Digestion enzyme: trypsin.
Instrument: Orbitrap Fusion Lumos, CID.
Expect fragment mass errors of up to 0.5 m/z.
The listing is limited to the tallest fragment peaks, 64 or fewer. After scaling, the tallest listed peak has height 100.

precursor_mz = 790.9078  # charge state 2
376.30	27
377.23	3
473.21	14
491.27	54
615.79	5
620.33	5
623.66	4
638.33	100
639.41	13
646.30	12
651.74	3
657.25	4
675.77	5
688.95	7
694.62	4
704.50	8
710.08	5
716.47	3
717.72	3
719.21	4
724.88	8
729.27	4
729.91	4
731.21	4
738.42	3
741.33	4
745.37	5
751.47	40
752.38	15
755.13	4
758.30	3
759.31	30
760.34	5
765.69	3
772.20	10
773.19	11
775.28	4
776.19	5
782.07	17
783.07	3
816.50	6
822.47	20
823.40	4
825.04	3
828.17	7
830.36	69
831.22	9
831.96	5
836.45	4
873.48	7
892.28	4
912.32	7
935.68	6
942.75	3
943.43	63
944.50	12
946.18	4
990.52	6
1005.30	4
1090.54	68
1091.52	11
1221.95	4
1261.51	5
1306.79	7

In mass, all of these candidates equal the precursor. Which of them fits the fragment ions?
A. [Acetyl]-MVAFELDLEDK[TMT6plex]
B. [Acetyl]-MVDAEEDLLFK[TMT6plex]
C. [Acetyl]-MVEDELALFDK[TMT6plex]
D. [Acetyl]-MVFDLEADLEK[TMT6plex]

Answer: C

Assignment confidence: 99%
Peak identities:
y1	376.30
y1 13C	377.23
y2-H2O	473.21
y2	491.27
y3-H2O	620.33
y3	638.33
y3 13C	639.41
b5	646.30
y10++	704.50
b6-H2O	741.33
y4	751.47
y4 13C	752.38
b6	759.31
b6 13C	760.34
prec-H2O++	782.07
y5	822.47
y5 13C	823.40
b7	830.36
b7 13C	831.22
y6	935.68
b8	943.43
b8 13C	944.50
b9	1090.54
b9 13C	1091.52